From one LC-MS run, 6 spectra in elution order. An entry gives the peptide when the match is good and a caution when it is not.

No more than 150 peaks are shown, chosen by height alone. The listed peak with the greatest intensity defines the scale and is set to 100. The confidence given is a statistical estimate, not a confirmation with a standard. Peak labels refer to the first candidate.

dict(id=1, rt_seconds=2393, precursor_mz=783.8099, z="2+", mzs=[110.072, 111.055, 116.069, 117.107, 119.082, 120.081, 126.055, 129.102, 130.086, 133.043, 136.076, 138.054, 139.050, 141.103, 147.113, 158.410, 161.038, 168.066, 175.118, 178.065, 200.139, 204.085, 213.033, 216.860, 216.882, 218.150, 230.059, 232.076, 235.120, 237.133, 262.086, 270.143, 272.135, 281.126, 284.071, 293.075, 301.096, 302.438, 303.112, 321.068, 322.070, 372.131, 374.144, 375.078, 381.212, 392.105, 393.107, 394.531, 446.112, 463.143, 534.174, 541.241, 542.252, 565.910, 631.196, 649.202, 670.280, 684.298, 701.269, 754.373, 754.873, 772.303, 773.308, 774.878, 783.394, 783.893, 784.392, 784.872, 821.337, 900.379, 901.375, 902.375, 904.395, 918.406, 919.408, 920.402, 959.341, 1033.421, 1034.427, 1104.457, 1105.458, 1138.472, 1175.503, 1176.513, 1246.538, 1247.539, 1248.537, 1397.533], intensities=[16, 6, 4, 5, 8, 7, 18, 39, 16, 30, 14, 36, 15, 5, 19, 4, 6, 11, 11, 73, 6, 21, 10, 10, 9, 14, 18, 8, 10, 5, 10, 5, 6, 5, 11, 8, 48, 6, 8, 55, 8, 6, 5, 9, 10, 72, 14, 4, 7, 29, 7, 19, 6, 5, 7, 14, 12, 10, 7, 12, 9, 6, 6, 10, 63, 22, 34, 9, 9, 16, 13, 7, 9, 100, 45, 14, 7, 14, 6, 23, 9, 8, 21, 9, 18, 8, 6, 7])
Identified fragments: imm(H) (110.072), y1-H2O+ (129.102), y1-NH3+ (130.086), a1+ (133.043), imm(Y) (136.076), y1+ (147.113), y2-H2O+ (200.139), y2+ (218.150), a2+ (293.075), internal-C(cam)AA (303.112), b2+ (321.068), b2+ isotope (322.070), internal-C(cam)AAA (374.144), y3+ (381.212), b3+ (392.105), b3+ isotope (393.107), b4+ (463.143), b5+ (534.174), y4+ (541.241), b6-H2O+ (631.196), b6+ (649.202), y5+ (684.298), internal-PHE(me)C(cam)Y (701.269), internal-PHE(me)C(cam)YA (772.303), internal-PHE(me)C(cam)YA isotope (773.308), y7+ (918.406), y7+ isotope (919.408), y8+ (1033.421), y8+ isotope (1034.427), y9+ (1104.457), y9+ isotope (1105.458), y10+ (1175.503), y10+ isotope (1176.513), y11+ (1246.538), y11+ isotope (1247.539), y11+ 2nd isotope (1248.537)
Matches:
* C(cam)C(cam)AAADPHE(me)C(cam)YAK (85%)
Modified residues: carbamidomethylation on C1, carbamidomethylation on C2, methylation on E9 and carbamidomethylation on C10; Elemental formula: C63H95N19O22S3; Cleavages seen: 10 of 12

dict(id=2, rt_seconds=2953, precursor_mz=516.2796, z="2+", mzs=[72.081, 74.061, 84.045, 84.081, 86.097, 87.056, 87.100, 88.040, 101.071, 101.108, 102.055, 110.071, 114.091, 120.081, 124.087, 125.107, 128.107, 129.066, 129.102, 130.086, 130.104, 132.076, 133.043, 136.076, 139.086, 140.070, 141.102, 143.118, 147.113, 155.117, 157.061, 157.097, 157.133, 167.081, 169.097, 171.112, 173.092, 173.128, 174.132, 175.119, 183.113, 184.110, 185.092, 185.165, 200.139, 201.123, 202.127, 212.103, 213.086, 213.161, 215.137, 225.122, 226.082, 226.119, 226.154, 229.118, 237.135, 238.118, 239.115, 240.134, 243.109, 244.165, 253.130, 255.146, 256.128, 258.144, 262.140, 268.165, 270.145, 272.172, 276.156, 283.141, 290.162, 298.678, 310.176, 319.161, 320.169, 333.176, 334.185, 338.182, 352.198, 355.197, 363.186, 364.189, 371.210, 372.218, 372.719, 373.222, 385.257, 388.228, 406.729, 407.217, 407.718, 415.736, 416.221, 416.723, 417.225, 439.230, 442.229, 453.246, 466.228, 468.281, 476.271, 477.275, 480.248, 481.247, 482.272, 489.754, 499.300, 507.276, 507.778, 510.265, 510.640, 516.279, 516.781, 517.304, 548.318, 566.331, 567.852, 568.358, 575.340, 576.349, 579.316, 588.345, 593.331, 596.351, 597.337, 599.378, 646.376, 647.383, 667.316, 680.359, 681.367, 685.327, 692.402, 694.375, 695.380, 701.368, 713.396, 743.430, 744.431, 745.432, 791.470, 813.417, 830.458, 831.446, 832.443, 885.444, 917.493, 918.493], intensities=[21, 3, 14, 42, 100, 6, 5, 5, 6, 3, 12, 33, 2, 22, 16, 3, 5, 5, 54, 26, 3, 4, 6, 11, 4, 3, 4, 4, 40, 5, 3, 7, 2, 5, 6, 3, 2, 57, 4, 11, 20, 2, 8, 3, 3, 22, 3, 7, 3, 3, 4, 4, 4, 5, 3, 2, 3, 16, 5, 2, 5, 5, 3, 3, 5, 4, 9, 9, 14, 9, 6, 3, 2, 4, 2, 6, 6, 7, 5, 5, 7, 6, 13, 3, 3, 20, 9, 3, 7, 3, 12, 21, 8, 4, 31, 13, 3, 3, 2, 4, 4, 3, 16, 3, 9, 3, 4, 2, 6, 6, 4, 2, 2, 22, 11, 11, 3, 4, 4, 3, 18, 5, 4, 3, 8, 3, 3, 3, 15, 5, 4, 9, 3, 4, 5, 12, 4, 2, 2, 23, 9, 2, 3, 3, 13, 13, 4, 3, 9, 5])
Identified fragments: none made
Matches: no reliable match

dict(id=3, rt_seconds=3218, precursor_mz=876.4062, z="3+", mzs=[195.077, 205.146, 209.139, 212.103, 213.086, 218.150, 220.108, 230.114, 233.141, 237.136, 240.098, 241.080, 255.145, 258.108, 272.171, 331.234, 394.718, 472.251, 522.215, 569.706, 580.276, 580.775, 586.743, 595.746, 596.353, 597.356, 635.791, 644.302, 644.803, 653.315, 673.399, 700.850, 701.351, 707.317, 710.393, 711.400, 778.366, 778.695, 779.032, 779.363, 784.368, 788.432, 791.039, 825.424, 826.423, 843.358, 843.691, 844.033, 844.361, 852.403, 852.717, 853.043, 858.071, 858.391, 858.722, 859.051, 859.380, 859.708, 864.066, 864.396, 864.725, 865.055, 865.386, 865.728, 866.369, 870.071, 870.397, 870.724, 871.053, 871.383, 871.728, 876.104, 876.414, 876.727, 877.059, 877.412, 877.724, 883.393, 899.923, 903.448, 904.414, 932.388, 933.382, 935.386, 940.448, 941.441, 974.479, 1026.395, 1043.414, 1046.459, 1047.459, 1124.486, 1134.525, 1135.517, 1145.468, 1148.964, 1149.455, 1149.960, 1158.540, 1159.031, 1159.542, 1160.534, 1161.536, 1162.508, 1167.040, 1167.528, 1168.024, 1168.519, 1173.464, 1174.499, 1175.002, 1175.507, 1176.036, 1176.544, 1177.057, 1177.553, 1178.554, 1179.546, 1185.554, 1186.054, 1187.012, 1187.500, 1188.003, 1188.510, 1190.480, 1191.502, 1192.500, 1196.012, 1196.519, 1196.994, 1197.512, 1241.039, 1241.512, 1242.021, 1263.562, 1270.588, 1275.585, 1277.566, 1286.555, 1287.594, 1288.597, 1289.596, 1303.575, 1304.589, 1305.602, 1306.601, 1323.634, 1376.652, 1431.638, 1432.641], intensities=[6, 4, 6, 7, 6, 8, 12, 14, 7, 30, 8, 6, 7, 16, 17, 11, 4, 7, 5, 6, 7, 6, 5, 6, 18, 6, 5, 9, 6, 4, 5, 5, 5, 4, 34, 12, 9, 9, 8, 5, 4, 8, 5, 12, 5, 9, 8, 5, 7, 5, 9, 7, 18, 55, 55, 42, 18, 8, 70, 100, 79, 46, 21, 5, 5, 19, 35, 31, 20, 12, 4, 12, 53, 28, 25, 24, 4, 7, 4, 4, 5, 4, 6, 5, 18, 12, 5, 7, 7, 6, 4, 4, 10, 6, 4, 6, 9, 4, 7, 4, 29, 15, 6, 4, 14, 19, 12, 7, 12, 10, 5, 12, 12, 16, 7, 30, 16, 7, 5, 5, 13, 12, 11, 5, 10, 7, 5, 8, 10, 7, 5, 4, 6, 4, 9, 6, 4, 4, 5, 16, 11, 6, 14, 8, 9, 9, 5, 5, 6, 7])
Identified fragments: p-H2O+++ (870.397), p-H2O+++ isotope (870.724), p-H2O+++ 2nd isotope (871.053), p-H2O+++ 3rd isotope (871.383), p+++ (876.414), b22++ (1158.540), y23++ (1270.588)
Matches:
* SGSYPTPSPC(cam)HENFVVGANRASHR (30%)

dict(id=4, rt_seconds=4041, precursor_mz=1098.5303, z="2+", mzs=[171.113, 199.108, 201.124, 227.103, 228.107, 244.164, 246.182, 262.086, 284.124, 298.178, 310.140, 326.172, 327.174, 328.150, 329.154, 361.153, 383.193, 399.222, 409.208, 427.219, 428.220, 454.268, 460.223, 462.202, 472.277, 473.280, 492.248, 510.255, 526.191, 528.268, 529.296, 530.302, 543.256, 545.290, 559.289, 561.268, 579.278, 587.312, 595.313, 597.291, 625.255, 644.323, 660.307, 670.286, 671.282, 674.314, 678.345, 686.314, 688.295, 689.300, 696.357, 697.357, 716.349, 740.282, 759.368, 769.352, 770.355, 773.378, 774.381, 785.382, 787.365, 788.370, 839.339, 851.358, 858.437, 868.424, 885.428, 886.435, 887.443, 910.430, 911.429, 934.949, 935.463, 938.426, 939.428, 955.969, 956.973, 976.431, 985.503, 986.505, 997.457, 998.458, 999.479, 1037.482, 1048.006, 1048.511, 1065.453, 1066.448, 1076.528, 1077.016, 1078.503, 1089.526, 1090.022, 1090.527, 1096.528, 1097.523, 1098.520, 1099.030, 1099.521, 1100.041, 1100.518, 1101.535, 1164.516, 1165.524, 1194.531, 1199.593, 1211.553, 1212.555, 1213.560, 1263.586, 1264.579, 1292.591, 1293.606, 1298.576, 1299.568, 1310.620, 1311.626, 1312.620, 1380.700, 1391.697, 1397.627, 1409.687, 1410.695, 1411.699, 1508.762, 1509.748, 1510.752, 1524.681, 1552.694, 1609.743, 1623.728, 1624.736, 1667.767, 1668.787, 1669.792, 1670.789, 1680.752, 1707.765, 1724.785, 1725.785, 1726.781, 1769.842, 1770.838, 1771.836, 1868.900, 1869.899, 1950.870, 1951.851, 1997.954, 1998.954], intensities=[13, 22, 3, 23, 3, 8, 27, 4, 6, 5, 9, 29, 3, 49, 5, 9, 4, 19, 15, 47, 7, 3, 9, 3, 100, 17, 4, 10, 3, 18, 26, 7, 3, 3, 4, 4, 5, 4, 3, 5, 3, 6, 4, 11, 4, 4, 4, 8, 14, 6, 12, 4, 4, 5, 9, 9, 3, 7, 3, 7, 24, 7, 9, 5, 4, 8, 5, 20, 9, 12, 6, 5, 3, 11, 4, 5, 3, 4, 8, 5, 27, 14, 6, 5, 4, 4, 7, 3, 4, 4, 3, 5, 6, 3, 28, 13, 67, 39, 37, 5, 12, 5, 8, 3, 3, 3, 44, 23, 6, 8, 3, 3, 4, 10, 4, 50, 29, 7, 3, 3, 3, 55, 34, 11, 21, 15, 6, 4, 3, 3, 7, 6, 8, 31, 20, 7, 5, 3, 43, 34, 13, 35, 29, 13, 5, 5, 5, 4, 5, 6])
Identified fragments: a2+ (171.113), b2+ (199.108), internal-VT (201.124), internal-PE (227.103), internal-PE isotope (228.107), y2+ (246.182), internal-TC(cam) (262.086), b3-H2O+ (310.140), internal-PEV (326.172), internal-PEV isotope (327.174), b3+ (328.150), b3+ isotope (329.154), internal-VTC(cam) (361.153), a4+ (399.222), b4-H2O+ (409.208), b4+ (427.219), b4+ isotope (428.220), y4-H2O+ (454.268), internal-VTC(cam)V (460.223), y4+ (472.277), y4+ isotope (473.280), b5-H2O+ (510.255), internal-SH(cam)ED (526.191), b5+ (528.268), y5+ (587.312), a6+ (660.307), b6-H2O+ (670.286), internal-PEVTC(cam)V (686.314), b6+ (688.295), b6+ isotope (689.300), y6+ (716.349), a7+ (759.368), b7-H2O+ (769.352), b7-H2O+ isotope (770.355), b7+ (787.365), b7+ isotope (788.370), a8+ (858.437), b8-H2O+ (868.424), y15++ (885.428), b8+ (886.435), b8+ isotope (887.443), y7+ (910.430), y7+ isotope (911.429), y16++ (934.949), b9+ (985.503), b9+ isotope (986.505), y8+ (997.457), y8+ isotope (998.458), y17++ (999.479), y18++ (1048.006), y18++ isotope (1048.511), y9-H2O+ (1078.503), p-H2O++ (1089.526), p-H2O++ isotope (1090.022), p-H2O++ 2nd isotope (1090.527), y9+ (1096.528), y9+ isotope (1097.523), y10-NH3+ (1194.531), b11+ (1199.593), y10+ (1211.553), y10+ isotope (1212.555), y10+ 2nd isotope (1213.560), y11-NH3+ (1293.606), y11+ (1310.620), y11+ isotope (1311.626), y11+ 2nd isotope (1312.620), y12-H2O+ (1391.697), y12+ (1409.687), y12+ isotope (1410.695), y12+ 2nd isotope (1411.699), y13+ (1508.762), b14+ (1609.743), y14+ (1668.787), y14+ isotope (1669.792), y14+ 2nd isotope (1670.789), b15+ (1724.785), b15+ isotope (1725.785), b15+ 2nd isotope (1726.781), y15+ (1769.842), y15+ isotope (1770.838), y15+ 2nd isotope (1771.836), y16+ (1868.900), y16+ isotope (1869.899), b17+ (1950.870), y17+ (1997.954), y17+ isotope (1998.954)
Matches:
* TPEVTC(cam)VVVDVSH(cam)EDPEVK (40%)
* TPEVTC(cam)VVVDVSHED(cam)PEVK (20%)
* TPEVTC(cam)VVVDVSHE(cam)DPEVK (15%)
The doubt is over which residue is modified.

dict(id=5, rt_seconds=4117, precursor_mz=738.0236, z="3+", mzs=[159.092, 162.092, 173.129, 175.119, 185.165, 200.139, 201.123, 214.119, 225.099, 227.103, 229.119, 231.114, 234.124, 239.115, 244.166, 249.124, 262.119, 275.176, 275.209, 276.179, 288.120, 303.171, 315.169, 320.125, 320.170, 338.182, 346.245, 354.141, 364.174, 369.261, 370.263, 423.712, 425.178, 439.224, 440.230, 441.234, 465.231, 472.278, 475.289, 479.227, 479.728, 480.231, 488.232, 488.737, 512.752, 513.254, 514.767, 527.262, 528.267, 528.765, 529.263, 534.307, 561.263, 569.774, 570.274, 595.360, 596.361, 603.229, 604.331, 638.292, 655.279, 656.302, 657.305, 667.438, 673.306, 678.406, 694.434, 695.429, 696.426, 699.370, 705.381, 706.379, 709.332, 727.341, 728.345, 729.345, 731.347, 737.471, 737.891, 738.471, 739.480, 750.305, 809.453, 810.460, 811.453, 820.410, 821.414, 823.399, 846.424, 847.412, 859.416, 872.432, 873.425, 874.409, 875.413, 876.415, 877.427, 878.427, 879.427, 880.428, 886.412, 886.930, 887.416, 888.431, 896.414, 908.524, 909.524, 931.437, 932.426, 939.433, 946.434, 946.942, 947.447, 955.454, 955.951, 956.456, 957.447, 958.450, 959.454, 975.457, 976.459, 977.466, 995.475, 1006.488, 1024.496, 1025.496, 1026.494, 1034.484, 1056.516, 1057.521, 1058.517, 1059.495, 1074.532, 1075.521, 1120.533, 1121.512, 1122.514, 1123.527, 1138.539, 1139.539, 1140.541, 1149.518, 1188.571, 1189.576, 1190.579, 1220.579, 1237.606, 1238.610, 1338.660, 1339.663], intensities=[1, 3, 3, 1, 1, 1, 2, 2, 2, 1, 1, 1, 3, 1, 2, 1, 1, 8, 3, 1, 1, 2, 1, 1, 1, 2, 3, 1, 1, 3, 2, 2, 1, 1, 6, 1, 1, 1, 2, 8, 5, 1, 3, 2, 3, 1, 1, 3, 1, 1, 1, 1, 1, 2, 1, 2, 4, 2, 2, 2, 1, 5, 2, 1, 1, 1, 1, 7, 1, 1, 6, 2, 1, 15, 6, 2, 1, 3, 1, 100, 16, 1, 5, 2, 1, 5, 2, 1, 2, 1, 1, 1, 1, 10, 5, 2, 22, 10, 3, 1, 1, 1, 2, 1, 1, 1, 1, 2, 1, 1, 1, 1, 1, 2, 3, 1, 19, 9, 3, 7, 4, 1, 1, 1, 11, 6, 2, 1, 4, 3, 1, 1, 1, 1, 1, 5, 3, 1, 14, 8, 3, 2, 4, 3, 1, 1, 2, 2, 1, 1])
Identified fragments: internal-TV-CO (173.129), internal-AK (200.139), internal-TV (201.123), internal-VN (214.119), internal-HS (225.099), internal-FT-H2O (231.114), internal-NF-CO (234.124), internal-FT (249.124), internal-NF (262.119), a2+ (275.176), y2+ (275.209), a2+ isotope (276.179), internal-SEA (288.120), b2+ (303.171), internal-TVN (315.169), internal-FGD (320.125), y3+ (346.245), internal-HSE (354.141), b6++ (364.174), internal-HSEA (425.178), b3+ (440.230), b3+ isotope (441.234), y4+ (475.289), b8-H2O++ (479.227), b8-H2O++ isotope (479.728), b8-H2O++ 2nd isotope (480.231), b8++ (488.232), b8++ isotope (488.737), y9++ (512.752), y9++ isotope (513.254), b4+ (527.262), b4+ isotope (528.267), b9-H2O++ (528.765), b9-H2O++ isotope (529.263), y10-NH3++ (561.263), y10++ (569.774), y10++ isotope (570.274), y5+ (604.331), b5-H2O+ (638.292), b5+ (656.302), b5+ isotope (657.305), y6+ (705.381), y6+ isotope (706.379), b6-H2O+ (709.332), b6+ (727.341), b6+ isotope (728.345), b6+ 2nd isotope (729.345), y7+ (820.410), y7+ isotope (821.414), y8-H2O+ (859.416), b7+ (874.409), b7+ isotope (875.413), b7+ 2nd isotope (876.415), y8+ (877.427), y8+ isotope (878.427), y8+ 2nd isotope (879.427), y8+ 3rd isotope (880.428), y16++ (886.930), y17++ (955.454), y17++ isotope (955.951), y17++ 2nd isotope (956.456), b8-H2O+ (957.447), b8-H2O+ isotope (958.450), b8-H2O+ 2nd isotope (959.454), b8+ (975.457), b8+ isotope (976.459), b8+ 2nd isotope (977.466), y9-H2O+ (1006.488), y9+ (1024.496), y9+ isotope (1025.496), y9+ 2nd isotope (1026.494), b9-H2O+ (1056.516), b9-H2O+ isotope (1057.521), b9-H2O+ 2nd isotope (1058.517), b9+ (1074.532), y10-H2O+ (1120.533), y10-NH3+ (1121.512), y10-NH3+ isotope (1122.514), y10-NH3+ 2nd isotope (1123.527), y10+ (1138.539), y10+ isotope (1139.539), y10+ 2nd isotope (1140.541), b10+ (1188.571), b10+ isotope (1189.576), b10+ 2nd isotope (1190.579), y11-NH3+ (1220.579), y11+ (1237.606), y11+ isotope (1238.610), y12+ (1338.660), y12+ isotope (1339.663)
Matches:
* (+26)-LYHSEAFTVNFGDTEEAKK (90%)
Modified residues: an acetaldehyde adduct on the N-terminus; Cleavages seen: 16 of 18

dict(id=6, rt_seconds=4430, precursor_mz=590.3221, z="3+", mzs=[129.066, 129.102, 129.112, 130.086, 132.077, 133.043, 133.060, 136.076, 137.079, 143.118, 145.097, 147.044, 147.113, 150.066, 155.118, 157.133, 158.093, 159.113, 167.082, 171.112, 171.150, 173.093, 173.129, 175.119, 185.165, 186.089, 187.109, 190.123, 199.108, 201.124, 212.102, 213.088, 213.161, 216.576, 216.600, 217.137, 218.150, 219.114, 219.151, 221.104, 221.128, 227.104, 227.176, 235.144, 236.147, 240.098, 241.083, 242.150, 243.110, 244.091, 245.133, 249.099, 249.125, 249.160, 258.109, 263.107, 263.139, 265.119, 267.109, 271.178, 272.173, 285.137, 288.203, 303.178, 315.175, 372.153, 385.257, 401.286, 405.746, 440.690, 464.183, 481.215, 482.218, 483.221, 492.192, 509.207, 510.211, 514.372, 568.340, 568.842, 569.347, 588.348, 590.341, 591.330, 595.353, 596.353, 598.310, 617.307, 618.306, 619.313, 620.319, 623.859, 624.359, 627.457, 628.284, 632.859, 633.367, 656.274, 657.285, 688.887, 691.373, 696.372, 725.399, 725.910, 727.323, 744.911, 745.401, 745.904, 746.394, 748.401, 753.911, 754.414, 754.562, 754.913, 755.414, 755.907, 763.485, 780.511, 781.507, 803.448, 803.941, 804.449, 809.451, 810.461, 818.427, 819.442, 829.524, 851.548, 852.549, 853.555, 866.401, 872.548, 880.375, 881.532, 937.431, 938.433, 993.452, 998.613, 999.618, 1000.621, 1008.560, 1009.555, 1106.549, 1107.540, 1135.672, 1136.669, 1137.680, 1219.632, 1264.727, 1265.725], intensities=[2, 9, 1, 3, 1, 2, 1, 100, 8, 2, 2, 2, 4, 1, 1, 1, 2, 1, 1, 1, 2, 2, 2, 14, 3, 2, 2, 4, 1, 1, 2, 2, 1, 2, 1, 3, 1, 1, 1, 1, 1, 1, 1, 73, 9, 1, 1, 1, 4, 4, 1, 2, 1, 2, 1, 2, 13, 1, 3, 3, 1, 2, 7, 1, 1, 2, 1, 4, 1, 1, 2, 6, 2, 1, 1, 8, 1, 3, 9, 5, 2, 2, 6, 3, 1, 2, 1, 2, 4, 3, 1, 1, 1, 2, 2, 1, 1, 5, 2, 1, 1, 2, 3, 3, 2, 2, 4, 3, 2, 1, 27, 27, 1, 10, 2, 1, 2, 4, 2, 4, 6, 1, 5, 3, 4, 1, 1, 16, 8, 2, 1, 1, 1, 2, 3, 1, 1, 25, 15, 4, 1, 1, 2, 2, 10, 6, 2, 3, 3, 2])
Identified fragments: imm(Y) (136.076), imm(Y) isotope (137.079), y1-NH3+ (158.093), y1+ (175.119), internal-GQ (186.089), internal-FA (219.114), internal-LL (227.176), a2+ (235.144), a2+ isotope (236.147), internal-QE-H2O (240.098), internal-GGQ (243.110), b2-H2O+ (245.133), internal-EH-H2O (249.099), internal-QE (258.109), b2+ (263.139), internal-EH (267.109), y2-NH3+ (271.178), internal-HF (285.137), y2+ (288.203), internal-GGQE (372.153), y3+ (401.286), y4+ (514.372), y9++ (568.340), y9++ isotope (568.842), y9++ 2nd isotope (569.347), y10-H2O++ (623.859), y10-H2O++ isotope (624.359), y5+ (627.457), y10++ (632.859), y12++ (725.399), y13-H2O++ (744.911), y13-NH3++ (745.401), y13-NH3++ isotope (745.904), y13++ (753.911), y13++ isotope (754.414), y13++ 2nd isotope (754.913), y13++ 3rd isotope (755.414), y6-NH3+ (763.485), y6+ (780.511), y6+ isotope (781.507), y14++ (803.448), y7+ (851.548), y7+ isotope (852.549), y7+ 2nd isotope (853.555), y8+ (998.613), y8+ isotope (999.618), y8+ 2nd isotope (1000.621), y9+ (1135.672), y9+ isotope (1136.669), y9+ 2nd isotope (1137.680), y10+ (1264.727), y10+ isotope (1265.725)
Matches:
* YVGGQEHFAH(ox)LLILR (90%)
Modified residues: oxidation on H10; Elemental formula: C82H125N23O21; Cleavages seen: 13 of 14

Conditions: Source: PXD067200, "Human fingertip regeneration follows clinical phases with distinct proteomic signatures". The sample was prepared from Homo sapiens. Human fingertip amputations were treated with a silicone finger cap with a reservoir from which wound fluid was collected at regular intervals during regeneration. Wound fluid proteomes were profiled by gel-based LC-MS/MS to characterize four clinically defined regeneration phases (coagulation, hypergranulation, proliferation, epithelialization). Each wound fluid sample was separated on a gel and cut into several regions that were measured separately. Wound fluid proteins separated by gel; gel regions excised, reduced, alkylated, in-gel trypsin digested; retention time peptide standards spiked; nano-LC with trap column, 90 min gradient; Q Exactive HF data-dependent acquisition, label-free. Recorded for this sample: material: wound fluid; clinical group: fingertip amputation wound; treatment: silicone finger cap. Protease used: trypsin. Analysis was carried out on Q Exactive HF.